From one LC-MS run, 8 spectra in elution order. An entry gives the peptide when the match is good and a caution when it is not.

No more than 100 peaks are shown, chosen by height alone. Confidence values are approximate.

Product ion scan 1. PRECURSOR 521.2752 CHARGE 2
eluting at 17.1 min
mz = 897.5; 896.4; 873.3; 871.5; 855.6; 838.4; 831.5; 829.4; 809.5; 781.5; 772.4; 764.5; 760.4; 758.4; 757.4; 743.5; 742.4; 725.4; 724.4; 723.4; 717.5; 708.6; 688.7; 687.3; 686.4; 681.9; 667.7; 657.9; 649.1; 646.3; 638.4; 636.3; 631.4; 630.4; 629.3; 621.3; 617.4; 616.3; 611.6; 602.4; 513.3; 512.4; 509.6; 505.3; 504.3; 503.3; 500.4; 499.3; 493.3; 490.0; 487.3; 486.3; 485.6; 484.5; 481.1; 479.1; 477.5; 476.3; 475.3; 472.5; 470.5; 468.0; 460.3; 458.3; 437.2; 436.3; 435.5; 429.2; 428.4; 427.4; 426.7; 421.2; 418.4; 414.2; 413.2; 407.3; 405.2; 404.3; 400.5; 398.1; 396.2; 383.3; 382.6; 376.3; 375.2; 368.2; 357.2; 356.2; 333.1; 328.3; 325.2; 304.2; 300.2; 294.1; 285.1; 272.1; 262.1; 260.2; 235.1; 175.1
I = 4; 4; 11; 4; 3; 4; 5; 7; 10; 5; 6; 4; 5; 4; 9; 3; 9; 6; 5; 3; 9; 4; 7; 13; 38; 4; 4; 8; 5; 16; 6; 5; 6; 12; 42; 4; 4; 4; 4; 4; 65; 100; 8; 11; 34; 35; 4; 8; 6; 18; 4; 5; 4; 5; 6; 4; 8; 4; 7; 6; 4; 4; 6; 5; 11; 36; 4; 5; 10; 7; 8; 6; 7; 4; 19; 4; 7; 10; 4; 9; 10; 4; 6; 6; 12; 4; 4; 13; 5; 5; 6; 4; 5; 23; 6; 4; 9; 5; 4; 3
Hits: {"GLNAGPGAATGR": "95%"}
Share of listed intensity explained: 38%; Bond coverage: 8 of 11; Order taken from the database: G1-L2, P6-G7, T10-G11
Fragment annotation:
y1	175.1
y3	333.1
y4	404.3
y5	475.3
y7	629.3
y8	686.4
y9	757.4
y10	871.5
y10 2+	436.3
b3	285.1
b4	356.2
b5	413.2
b8	638.4
b5-NH3	396.2
b6-NH3	493.3
b8-NH3	621.3
a4	328.3
prec-H2O 2+	512.4
b4 isotope	357.2
b5 isotope	414.2
y7 isotope	630.4
y8 isotope	687.3
y9 isotope	758.4

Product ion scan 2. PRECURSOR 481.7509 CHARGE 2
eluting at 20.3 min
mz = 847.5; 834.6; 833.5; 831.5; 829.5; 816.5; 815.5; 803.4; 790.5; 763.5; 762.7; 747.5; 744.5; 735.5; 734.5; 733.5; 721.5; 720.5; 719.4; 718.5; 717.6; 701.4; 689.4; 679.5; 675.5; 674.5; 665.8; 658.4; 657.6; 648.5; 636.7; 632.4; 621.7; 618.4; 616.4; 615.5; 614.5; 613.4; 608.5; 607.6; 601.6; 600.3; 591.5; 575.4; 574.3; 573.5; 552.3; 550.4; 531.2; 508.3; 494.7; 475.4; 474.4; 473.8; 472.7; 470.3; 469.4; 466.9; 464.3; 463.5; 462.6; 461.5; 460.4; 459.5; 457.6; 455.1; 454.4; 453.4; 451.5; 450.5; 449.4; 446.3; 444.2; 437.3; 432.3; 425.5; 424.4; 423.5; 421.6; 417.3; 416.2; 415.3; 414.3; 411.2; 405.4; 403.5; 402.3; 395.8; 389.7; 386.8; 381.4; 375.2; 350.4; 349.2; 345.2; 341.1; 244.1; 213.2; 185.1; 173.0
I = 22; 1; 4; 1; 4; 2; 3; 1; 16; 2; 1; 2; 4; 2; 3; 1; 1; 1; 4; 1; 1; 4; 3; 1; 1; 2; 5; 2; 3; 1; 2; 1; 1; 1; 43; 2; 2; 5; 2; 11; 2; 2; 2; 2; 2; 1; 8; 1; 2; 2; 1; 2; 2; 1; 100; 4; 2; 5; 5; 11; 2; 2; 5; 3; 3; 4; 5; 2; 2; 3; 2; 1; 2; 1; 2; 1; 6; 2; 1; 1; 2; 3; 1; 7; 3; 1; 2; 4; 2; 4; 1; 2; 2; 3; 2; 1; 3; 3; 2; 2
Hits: unidentified

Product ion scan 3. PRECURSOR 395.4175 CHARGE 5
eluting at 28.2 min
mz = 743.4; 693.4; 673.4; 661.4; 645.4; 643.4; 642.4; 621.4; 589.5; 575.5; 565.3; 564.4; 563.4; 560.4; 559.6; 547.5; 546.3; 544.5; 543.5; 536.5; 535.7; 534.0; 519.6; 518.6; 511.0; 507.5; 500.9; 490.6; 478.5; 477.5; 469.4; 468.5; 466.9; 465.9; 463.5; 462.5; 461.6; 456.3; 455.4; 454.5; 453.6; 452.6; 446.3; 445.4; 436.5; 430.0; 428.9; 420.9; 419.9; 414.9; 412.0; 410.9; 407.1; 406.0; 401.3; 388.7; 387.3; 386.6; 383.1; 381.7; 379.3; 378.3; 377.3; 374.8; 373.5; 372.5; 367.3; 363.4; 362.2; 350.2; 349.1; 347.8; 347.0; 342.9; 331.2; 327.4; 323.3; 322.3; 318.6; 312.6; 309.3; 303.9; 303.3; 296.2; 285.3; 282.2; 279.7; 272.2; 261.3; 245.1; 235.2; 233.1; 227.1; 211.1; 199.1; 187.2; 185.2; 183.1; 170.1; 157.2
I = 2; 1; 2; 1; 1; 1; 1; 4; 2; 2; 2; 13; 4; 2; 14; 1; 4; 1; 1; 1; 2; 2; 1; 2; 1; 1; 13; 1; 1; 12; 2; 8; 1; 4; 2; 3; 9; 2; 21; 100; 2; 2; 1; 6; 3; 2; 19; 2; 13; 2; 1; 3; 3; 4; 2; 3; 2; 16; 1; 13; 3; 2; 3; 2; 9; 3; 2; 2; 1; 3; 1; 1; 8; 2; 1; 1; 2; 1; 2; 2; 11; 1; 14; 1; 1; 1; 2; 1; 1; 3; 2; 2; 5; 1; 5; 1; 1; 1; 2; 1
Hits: {"IGRIEDATPIPHDGTKPR": "85%"}
Share of listed intensity explained: 36%; Bond coverage: 4 of 17; Order taken from the database: I1-T8, P11-H12, D13-R18
Fragment annotation:
y6	673.4
y8 2+	454.5
y10 2+	559.6
y10 3+	373.5
b8 2+	428.9
b9 2+	477.5
b3-H2O	309.3

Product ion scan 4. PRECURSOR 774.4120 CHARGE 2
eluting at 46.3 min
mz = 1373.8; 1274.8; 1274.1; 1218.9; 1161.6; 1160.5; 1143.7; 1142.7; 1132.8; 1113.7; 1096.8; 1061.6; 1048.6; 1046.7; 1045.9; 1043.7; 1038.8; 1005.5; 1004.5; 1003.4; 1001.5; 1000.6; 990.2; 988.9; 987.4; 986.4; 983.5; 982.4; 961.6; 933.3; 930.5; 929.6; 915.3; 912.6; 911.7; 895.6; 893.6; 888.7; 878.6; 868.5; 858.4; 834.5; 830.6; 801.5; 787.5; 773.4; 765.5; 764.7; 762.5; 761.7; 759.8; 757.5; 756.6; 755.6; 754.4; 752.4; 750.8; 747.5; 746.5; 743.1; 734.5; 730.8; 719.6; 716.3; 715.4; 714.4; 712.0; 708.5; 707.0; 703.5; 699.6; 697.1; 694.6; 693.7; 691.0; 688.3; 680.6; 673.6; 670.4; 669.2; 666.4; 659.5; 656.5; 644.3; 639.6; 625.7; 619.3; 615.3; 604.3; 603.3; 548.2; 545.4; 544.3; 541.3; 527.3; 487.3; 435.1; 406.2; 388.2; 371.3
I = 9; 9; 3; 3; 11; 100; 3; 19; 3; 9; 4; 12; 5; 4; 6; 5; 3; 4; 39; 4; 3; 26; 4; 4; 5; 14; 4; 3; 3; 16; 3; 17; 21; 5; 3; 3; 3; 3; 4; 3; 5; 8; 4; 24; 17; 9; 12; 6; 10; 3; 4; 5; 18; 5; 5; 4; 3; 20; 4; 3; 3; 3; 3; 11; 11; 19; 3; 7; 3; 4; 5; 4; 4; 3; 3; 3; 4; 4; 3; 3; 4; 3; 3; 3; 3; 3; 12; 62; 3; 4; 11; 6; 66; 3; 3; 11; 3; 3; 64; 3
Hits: {"FEEAAALRDEIKR": "65%"}
Fragment annotation:
y7	929.6
y8	1000.6
y10	1142.7
b3	406.2
b5	548.2
b6	619.3
b9	1003.4
b12	1373.8
y8-NH3	983.5
b3-H2O	388.2
b7-H2O	714.4
b9-NH3	986.4
prec-H2O 2+	765.5
b7-H2O isotope	715.4
y7 isotope	930.5
b9-NH3 isotope	987.4
y8 isotope	1001.5
y10 isotope	1143.7

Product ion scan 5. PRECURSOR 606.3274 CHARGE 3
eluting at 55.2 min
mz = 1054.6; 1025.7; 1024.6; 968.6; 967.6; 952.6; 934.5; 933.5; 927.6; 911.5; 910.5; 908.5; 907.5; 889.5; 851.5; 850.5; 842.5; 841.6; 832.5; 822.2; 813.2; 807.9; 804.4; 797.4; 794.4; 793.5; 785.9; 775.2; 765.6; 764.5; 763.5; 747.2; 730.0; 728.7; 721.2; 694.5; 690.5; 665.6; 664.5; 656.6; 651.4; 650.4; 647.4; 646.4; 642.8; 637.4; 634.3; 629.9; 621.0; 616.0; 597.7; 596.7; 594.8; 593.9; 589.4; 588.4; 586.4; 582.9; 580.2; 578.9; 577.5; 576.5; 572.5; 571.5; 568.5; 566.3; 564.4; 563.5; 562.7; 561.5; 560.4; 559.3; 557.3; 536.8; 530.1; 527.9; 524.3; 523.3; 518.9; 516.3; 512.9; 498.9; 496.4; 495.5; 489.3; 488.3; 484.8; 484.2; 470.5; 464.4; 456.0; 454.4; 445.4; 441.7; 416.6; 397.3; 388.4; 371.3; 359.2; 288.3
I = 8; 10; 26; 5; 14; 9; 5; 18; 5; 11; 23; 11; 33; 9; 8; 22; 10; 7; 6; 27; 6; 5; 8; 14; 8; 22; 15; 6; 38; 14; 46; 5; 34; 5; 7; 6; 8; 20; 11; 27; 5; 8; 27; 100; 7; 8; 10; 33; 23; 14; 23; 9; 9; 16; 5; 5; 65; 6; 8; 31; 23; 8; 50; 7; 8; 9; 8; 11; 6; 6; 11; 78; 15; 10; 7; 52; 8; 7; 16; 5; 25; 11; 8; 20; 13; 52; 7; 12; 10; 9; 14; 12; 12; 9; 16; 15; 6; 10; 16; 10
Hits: {"GWLLHGFVNHPDRLR": "30%"}
Fragment annotation:
y2	288.3
y4	559.3
y5	656.6
y6	793.5
y7	907.5
y7 2+	454.4
y9 2+	577.5
b6	664.5
b8	910.5
b8 2+	456.0
b9	1024.6
b9 2+	512.9
b11 2+	629.9
b13 2+	765.6
b14 2+	822.2
b6-H2O	646.4
b10-H2O 2+	572.5
b11-H2O 2+	621.0
y6 2+ or b7-H2O 2+	397.3
y4 isotope	560.4
b6-H2O isotope	647.4
y6 isotope	794.4
y7 isotope	908.5
b8 isotope	911.5
b9 isotope	1025.7

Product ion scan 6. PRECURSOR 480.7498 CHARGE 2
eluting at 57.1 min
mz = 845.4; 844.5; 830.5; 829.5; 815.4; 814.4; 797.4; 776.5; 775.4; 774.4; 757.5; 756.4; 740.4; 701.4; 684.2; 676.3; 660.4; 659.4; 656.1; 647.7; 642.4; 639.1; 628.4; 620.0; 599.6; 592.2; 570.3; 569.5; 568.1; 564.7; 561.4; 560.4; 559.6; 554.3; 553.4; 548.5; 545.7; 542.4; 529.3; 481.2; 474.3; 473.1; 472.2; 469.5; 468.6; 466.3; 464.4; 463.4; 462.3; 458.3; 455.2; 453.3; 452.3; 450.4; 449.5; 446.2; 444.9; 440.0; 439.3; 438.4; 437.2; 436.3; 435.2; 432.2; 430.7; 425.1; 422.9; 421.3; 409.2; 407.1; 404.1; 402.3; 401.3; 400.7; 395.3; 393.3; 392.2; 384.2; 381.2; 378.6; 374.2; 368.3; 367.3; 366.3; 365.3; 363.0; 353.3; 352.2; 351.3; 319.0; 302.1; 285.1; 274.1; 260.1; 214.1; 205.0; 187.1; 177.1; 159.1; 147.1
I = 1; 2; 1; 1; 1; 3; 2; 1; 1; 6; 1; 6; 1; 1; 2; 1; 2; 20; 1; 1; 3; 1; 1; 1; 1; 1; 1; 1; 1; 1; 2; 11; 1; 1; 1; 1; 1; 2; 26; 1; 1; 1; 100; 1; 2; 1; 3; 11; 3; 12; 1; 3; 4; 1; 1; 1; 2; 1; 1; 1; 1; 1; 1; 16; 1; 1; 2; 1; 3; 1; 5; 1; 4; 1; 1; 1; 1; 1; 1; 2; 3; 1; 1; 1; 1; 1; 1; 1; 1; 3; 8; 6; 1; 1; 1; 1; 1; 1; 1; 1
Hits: {"WDVWNIK": "98%"}
Share of listed intensity explained: 24%; Bond coverage: 5 of 6; Order taken from the database: N5-I6
Fragment annotation:
y3	374.2
y4	560.4
y5	659.4
y6	774.4
b2	302.1
b3	401.3
b6	814.4
y5-NH3	642.4
y6-H2O	756.4
b2-NH3	285.1
b5-NH3	684.2
b6-NH3	797.4
b3 isotope	402.3
y4 isotope	561.4
y5 isotope	660.4
y6-H2O isotope	757.5
y6 isotope	775.4
b6 isotope	815.4

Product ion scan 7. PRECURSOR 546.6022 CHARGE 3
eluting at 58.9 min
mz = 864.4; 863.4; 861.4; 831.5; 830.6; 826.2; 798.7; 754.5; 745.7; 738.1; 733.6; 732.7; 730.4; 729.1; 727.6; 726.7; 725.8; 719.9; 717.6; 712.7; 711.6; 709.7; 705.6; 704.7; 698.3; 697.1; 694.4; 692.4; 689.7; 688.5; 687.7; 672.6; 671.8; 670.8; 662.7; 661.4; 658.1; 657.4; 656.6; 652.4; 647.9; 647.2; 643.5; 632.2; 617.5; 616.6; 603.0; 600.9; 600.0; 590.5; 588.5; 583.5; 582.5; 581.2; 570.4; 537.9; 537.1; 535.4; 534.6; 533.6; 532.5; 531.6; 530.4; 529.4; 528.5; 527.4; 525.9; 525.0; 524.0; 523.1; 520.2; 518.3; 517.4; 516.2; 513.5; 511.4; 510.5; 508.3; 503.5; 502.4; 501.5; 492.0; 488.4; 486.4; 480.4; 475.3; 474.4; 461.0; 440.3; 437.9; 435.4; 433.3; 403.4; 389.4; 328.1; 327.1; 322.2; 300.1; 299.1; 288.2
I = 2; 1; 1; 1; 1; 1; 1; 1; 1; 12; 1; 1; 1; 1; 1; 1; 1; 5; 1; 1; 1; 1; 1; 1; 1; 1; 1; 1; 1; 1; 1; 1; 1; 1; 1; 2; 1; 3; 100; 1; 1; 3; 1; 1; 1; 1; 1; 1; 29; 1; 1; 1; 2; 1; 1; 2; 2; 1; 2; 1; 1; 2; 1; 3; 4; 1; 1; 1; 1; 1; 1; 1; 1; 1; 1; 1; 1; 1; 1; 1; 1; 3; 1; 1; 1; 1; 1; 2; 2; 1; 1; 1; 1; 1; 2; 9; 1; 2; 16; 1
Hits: {"YYITDREDFLFR": "90%"}
Share of listed intensity explained: 62%; Bond coverage: 4 of 11; Order taken from the database: T4-D5, R6-R12
Fragment annotation:
y7 2+	492.0
y9 2+	600.0
y10 2+	656.6
y11 2+	738.1
b2	327.1
a2	299.1

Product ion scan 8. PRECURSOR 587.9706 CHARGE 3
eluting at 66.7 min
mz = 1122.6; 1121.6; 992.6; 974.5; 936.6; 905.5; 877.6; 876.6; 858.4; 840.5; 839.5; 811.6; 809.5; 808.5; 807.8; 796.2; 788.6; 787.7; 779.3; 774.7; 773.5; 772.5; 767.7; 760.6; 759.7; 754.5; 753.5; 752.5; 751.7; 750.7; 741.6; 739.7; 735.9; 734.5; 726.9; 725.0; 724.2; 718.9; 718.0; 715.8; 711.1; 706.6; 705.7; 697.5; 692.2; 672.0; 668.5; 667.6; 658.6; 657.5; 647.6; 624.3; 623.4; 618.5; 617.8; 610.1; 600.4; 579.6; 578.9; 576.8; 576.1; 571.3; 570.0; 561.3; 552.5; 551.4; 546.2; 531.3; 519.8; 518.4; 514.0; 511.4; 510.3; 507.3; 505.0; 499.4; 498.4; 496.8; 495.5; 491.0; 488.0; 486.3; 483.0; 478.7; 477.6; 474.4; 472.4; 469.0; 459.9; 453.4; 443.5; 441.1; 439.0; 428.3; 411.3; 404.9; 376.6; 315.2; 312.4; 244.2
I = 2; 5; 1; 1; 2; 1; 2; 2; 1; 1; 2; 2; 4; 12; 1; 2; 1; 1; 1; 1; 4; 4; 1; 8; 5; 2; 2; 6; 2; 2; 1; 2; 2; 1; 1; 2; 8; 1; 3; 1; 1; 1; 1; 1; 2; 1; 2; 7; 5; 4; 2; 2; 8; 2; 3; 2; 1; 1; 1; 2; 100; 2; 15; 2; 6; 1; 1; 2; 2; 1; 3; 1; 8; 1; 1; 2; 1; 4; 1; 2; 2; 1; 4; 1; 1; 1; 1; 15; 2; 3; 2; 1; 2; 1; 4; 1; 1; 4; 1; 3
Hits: {"EIALHFDPSELVTYK": "95%"}
Share of listed intensity explained: 21%; Bond coverage: 6 of 14; Order taken from the database: E1-I2, A3-D7, P8-S9, T13-K15
Fragment annotation:
y3	411.3
y4	510.3
y5	623.4
y6	752.5
y8	936.6
y8 2+	469.0
y13 2+	760.6
b10 2+	570.0
b10-H2O	1121.6
y4 isotope	511.4
y5 isotope	624.3
y6 isotope	753.5
b10-H2O isotope	1122.6

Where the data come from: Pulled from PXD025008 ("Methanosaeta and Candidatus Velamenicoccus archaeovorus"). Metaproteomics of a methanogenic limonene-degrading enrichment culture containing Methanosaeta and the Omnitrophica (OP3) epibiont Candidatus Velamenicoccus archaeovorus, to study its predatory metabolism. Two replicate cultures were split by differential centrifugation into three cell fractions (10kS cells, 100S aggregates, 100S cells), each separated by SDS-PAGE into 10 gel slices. Recorded for this sample: run type: fraction series; organism: Methanosaeta and Candidatus Velamenicoccus archaeovorus (enrichment culture); material: cells; medium: methanogenic medium with limonene as carbon source; fraction: gel slice 10. The protease here was trypsin. Spectra from LTQ Orbitrap Velos, fragmentation method CID. Low-resolution MS/MS; allow 0.5 m/z on fragment masses.